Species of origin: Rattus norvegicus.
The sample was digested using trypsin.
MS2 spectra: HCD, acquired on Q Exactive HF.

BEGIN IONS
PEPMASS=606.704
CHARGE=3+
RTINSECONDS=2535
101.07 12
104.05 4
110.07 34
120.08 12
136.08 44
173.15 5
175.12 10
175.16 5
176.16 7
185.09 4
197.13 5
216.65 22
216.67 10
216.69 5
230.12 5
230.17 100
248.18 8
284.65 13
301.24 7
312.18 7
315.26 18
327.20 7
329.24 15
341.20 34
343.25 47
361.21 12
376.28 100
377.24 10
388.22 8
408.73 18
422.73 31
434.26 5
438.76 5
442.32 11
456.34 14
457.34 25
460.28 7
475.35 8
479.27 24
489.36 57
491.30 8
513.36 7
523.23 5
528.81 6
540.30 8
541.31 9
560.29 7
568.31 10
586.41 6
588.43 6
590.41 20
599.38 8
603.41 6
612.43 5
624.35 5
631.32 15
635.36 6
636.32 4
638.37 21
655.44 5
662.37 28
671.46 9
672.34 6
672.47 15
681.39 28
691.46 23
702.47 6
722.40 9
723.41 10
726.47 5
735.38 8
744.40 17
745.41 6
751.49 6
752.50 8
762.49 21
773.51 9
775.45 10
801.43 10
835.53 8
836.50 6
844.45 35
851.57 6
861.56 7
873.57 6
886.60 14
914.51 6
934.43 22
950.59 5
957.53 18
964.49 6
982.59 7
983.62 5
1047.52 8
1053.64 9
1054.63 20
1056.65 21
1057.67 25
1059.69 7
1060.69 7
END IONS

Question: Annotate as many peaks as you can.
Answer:
  376.28 y1
  489.36 y2
  590.41 y3
  691.46 y4
  762.49 y5
  861.56 y6
  568.31 b3
  284.65 b3^2
  681.39 b4
  341.20 b4^2
  844.45 b5
  422.73 b5^2
  957.53 b6
  479.27 b6^2
  528.81 b7^2
  540.30 a3
  110.07 immonium H
  136.08 immonium Y
  230.17 intact tag

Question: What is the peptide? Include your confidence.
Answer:
1) (tmt)-HSNLYLVATTLK(tmt) | confident

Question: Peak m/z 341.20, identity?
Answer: That's b4^2 at m/z 341.20, in other words the first 4 residues (HSNL), charge 2+.

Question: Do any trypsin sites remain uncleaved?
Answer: Count: 0.

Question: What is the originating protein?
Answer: AP-1 complex subunit mu-2 (Ap1m2, D3ZRP6), residues 62 to 73 (not unique: other genes encoding it, 1).